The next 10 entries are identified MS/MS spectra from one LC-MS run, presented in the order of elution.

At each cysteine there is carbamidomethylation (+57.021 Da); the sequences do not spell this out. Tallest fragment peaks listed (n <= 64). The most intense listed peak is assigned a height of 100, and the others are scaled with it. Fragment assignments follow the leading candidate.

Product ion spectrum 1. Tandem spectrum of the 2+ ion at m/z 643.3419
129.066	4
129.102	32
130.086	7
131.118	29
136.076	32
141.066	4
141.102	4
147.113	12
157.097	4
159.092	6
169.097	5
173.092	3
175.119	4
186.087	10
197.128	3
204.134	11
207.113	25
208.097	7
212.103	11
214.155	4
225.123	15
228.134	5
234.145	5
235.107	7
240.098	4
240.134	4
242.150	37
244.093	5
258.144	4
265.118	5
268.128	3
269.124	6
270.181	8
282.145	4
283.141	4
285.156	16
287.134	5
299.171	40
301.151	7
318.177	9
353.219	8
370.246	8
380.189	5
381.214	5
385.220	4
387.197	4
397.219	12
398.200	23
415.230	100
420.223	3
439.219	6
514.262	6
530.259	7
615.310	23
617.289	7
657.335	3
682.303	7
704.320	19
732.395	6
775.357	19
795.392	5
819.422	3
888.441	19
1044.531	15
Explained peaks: 147.113 = y1 | 204.134 = y2 | 318.177 = y3 | 415.230 = y4 | 530.259 = y5 | 617.289 = y6 | 704.320 = y7 | 775.357 = y8 | 888.441 = y9 | 1044.531 = y11 | 242.150 = b2 | 299.171 = b3 | 129.102 = y1-H2O | 130.086 = y1-NH3 | 301.151 = y3-NH3 | 397.219 = y4-H2O | 398.200 = y4-NH3 | 225.123 = b2-NH3 | 282.145 = b3-NH3 | 381.214 = b4-NH3 | 214.155 = a2 | 157.097 = internal GV | 186.087 = internal QG | 212.103 = internal PN | 269.124 = internal PNG | 270.181 = internal GVL | 285.156 = internal QGV
Sequence: IQGVLASSDPNGK
P(correct): 0.99

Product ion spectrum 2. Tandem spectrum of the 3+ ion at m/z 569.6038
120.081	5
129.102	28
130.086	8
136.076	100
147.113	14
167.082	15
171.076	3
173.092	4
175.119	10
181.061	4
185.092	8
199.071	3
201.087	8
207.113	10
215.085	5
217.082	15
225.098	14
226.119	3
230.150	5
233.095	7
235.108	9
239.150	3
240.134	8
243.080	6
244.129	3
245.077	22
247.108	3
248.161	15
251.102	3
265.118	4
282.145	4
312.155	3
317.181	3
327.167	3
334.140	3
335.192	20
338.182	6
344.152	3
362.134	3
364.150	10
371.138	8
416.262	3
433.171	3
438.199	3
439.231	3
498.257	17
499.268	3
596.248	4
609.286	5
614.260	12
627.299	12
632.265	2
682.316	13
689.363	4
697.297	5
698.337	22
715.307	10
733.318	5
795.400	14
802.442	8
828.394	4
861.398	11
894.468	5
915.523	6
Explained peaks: 147.113 = y1 | 248.161 = y2 | 335.192 = y3 | 498.257 = y4 | 627.299 = y5 | 698.337 = y6 | 861.398 = y7 | 632.265 = b5 | 733.318 = b6 | 129.102 = y1-H2O | 130.086 = y1-NH3 | 230.150 = y2-H2O | 317.181 = y3-H2O | 609.286 = y5-H2O | 243.080 = b2-H2O | 371.138 = b3-H2O | 614.260 = b5-H2O | 715.307 = b6-H2O | 828.394 = b7-H2O | 233.095 = a2 | 173.092 = internal AE-CO | 199.071 = internal DT-H2O | 201.087 = internal AE | 207.113 = internal YA-CO | 217.082 = internal DT | 235.108 = internal YA | 244.129 = internal KD | 251.102 = internal YS | 364.150 = internal YAE | 136.076 = immonium Y
Sequence: EMQKDTLYAEYSTK
P(correct): 0.99
Another precursor seems to contribute: SHILGTDAIGR (2+, m/z 570.31): 175.119 = y1 | 225.098 = b2 | 338.182 = b3 | 416.262 = y4 | 795.400 = b8 | 802.442 = y8 | 915.523 = y9

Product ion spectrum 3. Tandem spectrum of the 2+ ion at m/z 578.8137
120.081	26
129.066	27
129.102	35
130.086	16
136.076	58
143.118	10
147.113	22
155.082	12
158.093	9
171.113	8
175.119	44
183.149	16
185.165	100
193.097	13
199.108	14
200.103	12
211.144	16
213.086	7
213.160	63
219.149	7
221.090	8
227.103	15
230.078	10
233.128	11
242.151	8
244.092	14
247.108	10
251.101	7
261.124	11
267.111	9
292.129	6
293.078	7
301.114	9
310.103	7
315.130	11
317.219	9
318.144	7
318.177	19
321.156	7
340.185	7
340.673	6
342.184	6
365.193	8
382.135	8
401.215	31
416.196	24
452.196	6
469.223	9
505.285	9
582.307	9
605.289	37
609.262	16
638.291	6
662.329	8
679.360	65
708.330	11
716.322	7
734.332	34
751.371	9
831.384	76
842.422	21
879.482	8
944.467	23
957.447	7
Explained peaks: 175.119 = y1 | 401.215 = y3 | 831.384 = y7 | 416.196 = y7^2 | 944.467 = y8 | 213.160 = b2 | 158.093 = y1-NH3 | 185.165 = a2
Sequence: VILSEVDPER
P(correct): 0.90

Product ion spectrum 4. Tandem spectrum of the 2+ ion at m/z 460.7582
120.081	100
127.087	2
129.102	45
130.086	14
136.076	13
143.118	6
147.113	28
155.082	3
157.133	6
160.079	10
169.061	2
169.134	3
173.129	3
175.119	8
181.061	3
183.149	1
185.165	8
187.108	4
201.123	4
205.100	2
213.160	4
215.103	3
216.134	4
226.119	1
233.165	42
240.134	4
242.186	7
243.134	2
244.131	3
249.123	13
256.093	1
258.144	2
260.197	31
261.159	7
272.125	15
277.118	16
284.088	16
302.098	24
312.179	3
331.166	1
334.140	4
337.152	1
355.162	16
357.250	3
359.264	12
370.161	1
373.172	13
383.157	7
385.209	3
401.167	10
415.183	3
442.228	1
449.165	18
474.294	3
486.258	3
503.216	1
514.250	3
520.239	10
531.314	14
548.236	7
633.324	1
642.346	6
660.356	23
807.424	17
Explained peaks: 147.113 = y1 | 260.197 = y2 | 359.264 = y3 | 474.294 = y4 | 531.314 = y5 | 660.356 = y6 | 807.424 = y7 | 261.159 = b2 | 129.102 = y1-H2O | 130.086 = y1-NH3 | 242.186 = y2-H2O | 642.346 = y6-H2O | 233.165 = a2 | 185.165 = internal VL-CO | 187.108 = internal DV-CO | 213.160 = internal VL | 215.103 = internal DV | 249.123 = internal FE-CO | 272.125 = internal GDV | 277.118 = internal FE | 284.088 = internal EGD-H2O | 302.098 = internal EGD | 334.140 = internal FEG | 385.209 = internal GDVL | 401.167 = internal EGDV | 449.165 = internal FEGD | 120.081 = immonium F
Sequence: IFEGDVLK
P(correct): 0.99

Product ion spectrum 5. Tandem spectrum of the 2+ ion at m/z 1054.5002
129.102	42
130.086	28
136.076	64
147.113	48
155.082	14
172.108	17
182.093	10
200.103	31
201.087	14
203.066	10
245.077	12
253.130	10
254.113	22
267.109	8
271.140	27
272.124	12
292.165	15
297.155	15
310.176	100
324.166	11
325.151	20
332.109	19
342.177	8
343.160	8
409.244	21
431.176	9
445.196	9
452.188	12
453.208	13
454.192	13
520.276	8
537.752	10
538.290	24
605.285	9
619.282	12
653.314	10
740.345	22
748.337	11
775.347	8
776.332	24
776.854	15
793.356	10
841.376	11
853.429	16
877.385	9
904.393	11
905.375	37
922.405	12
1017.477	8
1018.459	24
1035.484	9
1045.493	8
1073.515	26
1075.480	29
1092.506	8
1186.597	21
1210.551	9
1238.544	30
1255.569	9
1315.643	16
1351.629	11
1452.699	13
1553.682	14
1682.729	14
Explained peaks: 147.113 = y1 | 310.176 = y2 | 409.244 = y3 | 538.290 = y4 | 653.314 = y5 | 740.345 = y6 | 853.429 = y7 | 1073.515 = y9 | 1186.597 = y10 | 1315.643 = y11 | 1452.699 = y12 | 200.103 = b2 | 271.140 = b3 | 342.177 = b4 | 793.356 = b8 | 922.405 = b9 | 1035.484 = b10 | 1092.506 = b11 | 1255.569 = b12 | 129.102 = y1-H2O | 130.086 = y1-NH3 | 292.165 = y2-H2O | 520.276 = y4-H2O | 182.093 = b2-H2O | 253.130 = b3-H2O | 254.113 = b3-NH3 | 324.166 = b4-H2O | 325.151 = b4-NH3 | 453.208 = b5-H2O | 454.192 = b5-NH3 | 775.347 = b8-H2O | 776.332 = b8-NH3 | 904.393 = b9-H2O | 905.375 = b9-NH3 | 1017.477 = b10-H2O | 1018.459 = b10-NH3 | 1075.480 = b11-NH3 | 537.752 = b11-H2O^2 | 1238.544 = b12-NH3 | 619.282 = b12-H2O^2 | 1351.629 = b13-NH3 | 1553.682 = b15-NH3 | 776.854 = b15-H2O^2 | 1682.729 = b16-NH3 | 841.376 = b16-H2O^2 | 172.108 = a2 | 1045.493 = precursor-H2O^2 | 201.087 = internal AE | 203.066 = internal SD | 245.077 = internal DE | 267.109 = internal HE | 272.124 = internal AAE | 332.109 = internal SDE | 343.160 = internal AAAE | 431.176 = internal SDEV | 445.196 = internal LSDE | 452.188 = internal EANH | 136.076 = immonium Y
Sequence: QAAAEANHELGYLSDEVYK
P(correct): 0.99

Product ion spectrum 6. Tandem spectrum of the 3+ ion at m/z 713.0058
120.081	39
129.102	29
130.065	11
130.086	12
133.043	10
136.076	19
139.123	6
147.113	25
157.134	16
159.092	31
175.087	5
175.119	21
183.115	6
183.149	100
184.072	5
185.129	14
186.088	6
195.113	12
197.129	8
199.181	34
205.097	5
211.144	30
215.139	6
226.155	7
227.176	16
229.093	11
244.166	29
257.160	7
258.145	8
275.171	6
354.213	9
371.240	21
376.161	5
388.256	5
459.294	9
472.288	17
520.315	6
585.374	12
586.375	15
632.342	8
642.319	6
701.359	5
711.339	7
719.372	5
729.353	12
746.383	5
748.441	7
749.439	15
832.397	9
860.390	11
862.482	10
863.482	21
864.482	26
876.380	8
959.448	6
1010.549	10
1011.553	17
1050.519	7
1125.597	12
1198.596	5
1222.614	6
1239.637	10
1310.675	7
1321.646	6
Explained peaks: 147.113 = y1 | 632.342 = y5 | 719.372 = y6 | 642.319 = b5 | 729.353 = b6 | 876.380 = b7 | 129.102 = y1-H2O | 130.086 = y1-NH3 | 701.359 = y6-H2O | 959.448 = y8-NH3 | 711.339 = b6-H2O | 371.240 = a3 | 159.092 = immonium W
Sequence: RLEENSM[Oxidation]WVQESPTTWK
P(correct): 0.90

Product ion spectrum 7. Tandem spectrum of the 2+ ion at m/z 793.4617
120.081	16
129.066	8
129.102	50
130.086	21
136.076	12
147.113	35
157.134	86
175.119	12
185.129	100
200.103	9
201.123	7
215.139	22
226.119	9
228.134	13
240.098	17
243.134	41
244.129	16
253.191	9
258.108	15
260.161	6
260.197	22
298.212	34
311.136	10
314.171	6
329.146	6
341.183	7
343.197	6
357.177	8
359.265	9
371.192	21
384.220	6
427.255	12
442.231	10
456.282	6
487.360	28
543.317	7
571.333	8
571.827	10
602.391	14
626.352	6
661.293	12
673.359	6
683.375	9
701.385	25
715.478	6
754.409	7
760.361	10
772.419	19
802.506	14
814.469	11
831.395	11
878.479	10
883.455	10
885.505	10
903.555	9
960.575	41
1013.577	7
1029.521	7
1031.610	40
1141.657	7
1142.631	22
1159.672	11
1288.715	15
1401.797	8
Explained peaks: 147.113 = y1 | 260.197 = y2 | 359.265 = y3 | 487.360 = y4 | 602.391 = y5 | 715.478 = y6 | 802.506 = y7 | 903.555 = y8 | 960.575 = y9 | 1031.610 = y10 | 1159.672 = y11 | 1288.715 = y12 | 1401.797 = y13 | 185.129 = b2 | 298.212 = b3 | 427.255 = b4 | 626.352 = b6 | 683.375 = b7 | 129.102 = y1-H2O | 130.086 = y1-NH3 | 1141.657 = y11-H2O | 1142.631 = y11-NH3 | 571.333 = y11-H2O^2 | 571.827 = y11-NH3^2 | 157.134 = a2 | 129.066 = internal AG | 200.103 = internal QA | 201.123 = internal SI | 215.139 = internal LE-CO | 240.098 = internal EQ-H2O | 243.134 = internal LE | 244.129 = internal DK | 258.108 = internal EQ | 311.136 = internal EQA-H2O | 329.146 = internal EQA | 343.197 = internal DKV | 371.192 = internal LEQ | 442.231 = internal LEQA | 456.282 = internal IDKV
Sequence: AILEQAGTSIDKVIK
P(correct): 0.99

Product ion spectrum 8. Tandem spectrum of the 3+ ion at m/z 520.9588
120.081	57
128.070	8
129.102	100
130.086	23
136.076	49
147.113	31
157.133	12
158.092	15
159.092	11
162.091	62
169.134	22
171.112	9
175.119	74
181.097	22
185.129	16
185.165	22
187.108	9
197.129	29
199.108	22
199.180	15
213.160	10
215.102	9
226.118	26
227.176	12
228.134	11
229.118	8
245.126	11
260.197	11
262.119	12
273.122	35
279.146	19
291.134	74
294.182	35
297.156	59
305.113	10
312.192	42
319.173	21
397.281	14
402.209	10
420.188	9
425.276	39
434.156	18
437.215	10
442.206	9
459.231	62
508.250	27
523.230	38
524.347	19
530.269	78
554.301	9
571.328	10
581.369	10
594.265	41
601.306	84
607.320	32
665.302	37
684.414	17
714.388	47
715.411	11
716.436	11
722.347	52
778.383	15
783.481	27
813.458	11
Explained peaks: 175.119 = y1 | 319.173 = y3 | 523.230 = y5 | 262.119 = y5^2 | 594.265 = y6 | 665.302 = y7 | 778.383 = y8 | 715.411 = y14^2 | 571.328 = b5 | 684.414 = b6 | 783.481 = b7 | 158.092 = y1-NH3 | 245.126 = y2-NH3 | 402.209 = y4-CH4SO | 459.231 = y5-CH4SO | 530.269 = y6-CH4SO | 601.306 = y7-CH4SO | 714.388 = y8-CH4SO | 813.458 = y9-CH4SO | 554.301 = b5-NH3
Sequence: MKPTLLVLAAGM[Oxidation]GSR
P(correct): 0.99

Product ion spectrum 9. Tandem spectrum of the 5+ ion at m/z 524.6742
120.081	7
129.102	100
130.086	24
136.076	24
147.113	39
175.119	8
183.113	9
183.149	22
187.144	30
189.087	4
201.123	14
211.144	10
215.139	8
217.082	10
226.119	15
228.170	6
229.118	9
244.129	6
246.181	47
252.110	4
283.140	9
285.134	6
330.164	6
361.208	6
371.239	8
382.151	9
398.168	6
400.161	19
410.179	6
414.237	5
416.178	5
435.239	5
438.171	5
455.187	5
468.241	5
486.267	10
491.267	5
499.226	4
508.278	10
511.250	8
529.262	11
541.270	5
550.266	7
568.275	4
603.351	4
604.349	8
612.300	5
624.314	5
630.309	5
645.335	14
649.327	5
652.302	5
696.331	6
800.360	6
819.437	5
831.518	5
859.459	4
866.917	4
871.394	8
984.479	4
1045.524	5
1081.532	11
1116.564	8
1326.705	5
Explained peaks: 147.113 = y1 | 246.181 = y2 | 361.208 = y3 | 508.278 = y4 | 645.335 = y5 | 859.459 = y7 | 1045.524 = y9 | 1116.564 = y10 | 1326.705 = y12 | 229.118 = b2 | 529.262 = b5 | 129.102 = y1-H2O | 130.086 = y1-NH3 | 228.170 = y2-H2O | 511.250 = b5-H2O | 201.123 = a2 | 330.164 = internal TID | 400.161 = internal HFD | 414.237 = internal GDKI | 416.178 = internal DGDK | 438.171 = internal DANH | 499.226 = internal HFDV | 120.081 = immonium F
Sequence: IDGDKITIDANHPLAGETLHFDVK
P(correct): 0.90

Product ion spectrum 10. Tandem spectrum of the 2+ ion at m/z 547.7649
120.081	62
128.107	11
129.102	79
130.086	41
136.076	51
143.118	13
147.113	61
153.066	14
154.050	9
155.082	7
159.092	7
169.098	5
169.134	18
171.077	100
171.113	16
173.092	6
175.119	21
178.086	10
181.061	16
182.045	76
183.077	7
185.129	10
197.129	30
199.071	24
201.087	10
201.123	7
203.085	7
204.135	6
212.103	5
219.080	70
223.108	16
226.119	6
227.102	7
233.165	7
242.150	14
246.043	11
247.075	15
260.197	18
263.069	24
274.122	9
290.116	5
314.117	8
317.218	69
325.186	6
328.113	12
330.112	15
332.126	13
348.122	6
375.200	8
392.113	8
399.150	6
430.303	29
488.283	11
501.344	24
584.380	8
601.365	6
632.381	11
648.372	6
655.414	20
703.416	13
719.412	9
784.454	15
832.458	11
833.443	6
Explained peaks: 147.113 = y1 | 260.197 = y2 | 317.218 = y3 | 430.303 = y4 | 501.344 = y5 | 632.381 = y6 | 703.416 = y7 | 832.458 = y8 | 263.069 = b2 | 392.113 = b3 | 129.102 = y1-H2O | 130.086 = y1-NH3 | 199.071 = b2-CH4SO | 328.113 = b3-CH4SO | 399.150 = b4-CH4SO | 242.150 = internal AIG | 274.122 = internal AMA | 314.117 = internal EAM-H2O | 330.112 = internal M[Oxidation]EA-H2O | 332.126 = internal EAM | 348.122 = internal M[Oxidation]EA
Sequence: DM[Oxidation]EAMAIGLK
P(correct): 0.99

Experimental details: The biological source of the sample is Treponema denticola ATCC 35405. Conditions of this sample: strain: ATCC 35405. The protease here was trypsin. Acquired on Q Exactive.